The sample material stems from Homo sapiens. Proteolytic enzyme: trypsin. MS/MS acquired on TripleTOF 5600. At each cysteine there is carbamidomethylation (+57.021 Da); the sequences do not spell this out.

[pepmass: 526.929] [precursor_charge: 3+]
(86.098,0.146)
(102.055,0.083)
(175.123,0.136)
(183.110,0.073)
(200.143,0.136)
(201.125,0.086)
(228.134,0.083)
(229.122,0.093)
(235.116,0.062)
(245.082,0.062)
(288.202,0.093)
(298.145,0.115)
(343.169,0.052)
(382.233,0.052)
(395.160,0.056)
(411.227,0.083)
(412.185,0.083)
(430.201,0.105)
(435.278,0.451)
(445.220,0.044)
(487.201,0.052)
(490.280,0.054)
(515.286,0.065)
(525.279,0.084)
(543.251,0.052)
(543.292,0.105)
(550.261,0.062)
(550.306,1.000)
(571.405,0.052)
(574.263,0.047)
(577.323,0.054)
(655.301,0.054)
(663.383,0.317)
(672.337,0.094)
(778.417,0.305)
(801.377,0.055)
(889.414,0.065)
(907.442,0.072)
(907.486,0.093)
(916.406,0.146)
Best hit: NLDSLEEDLDFLR
Estimated confidence: 0.99
Calculated monoisotopic mass: 1577.7573 Da | Intensity explained: 79% | Bond coverage: 11 of 12 | Organism: Homo sapiens | Measured neutral mass: 1577.765 Da | Stretches of unproven order: N1-L2
Annotation: y4 550.306, y3 435.278, y5 663.383, y6 778.417, imm(L/I) 86.098, b8 916.406, y1 175.123, a2 200.143, b5 543.292, b4 430.201, b6 672.337, internal LD 229.122, y2 288.202, internal SL 201.125, b5-H2O 525.279, imm(E) 102.055, b2 228.134, b4-H2O 412.185, y7 907.442, a5 515.286, b7 801.377, b6-NH3 655.301, b3 343.169, y7-H2O++ 445.220